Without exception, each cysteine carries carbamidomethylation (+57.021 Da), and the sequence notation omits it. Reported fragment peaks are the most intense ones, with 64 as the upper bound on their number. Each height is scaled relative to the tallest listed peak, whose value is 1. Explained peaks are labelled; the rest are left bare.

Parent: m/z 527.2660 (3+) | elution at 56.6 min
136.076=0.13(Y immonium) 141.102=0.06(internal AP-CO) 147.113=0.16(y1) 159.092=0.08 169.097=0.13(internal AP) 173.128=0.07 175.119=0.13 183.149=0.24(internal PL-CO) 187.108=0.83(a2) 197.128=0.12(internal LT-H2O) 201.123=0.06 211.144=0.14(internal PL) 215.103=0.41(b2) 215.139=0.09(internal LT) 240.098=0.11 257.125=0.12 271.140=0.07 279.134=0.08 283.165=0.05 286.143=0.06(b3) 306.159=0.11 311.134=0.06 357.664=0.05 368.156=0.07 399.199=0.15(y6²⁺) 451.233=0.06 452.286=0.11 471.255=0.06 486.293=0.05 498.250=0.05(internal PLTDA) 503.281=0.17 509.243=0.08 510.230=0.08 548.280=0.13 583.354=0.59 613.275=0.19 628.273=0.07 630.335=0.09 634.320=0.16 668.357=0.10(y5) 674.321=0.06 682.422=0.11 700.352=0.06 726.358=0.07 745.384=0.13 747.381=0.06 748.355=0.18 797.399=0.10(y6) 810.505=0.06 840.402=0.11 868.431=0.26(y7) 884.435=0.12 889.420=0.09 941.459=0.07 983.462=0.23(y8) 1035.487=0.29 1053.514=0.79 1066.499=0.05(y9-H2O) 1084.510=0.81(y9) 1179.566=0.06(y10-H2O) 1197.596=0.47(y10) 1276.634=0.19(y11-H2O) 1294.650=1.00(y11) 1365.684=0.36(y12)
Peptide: DVAPLTDAEKETYK
Assignment confidence: high
Matched intensity: 55% | Bonds covered: 9 of 13 | Source protein: Peptidase M20 dimerisation domain-containing protein (g.19009, A0A1B6G8F7) | Location: 124-137 | Observed mass: 1578.776 Da | Residues whose order the peaks leave open: D1-V2, K10-Y13

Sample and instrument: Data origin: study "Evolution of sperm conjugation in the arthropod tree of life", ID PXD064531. The sample: organism: Cuerna striata; material: spermatostyles (pooled from several males); extract: SDS-PAGE gel slice, in-gel tryptic digest; fraction: gel slice 2. The peptides result from digestion with trypsin. Instrument = Orbitrap Fusion Lumos.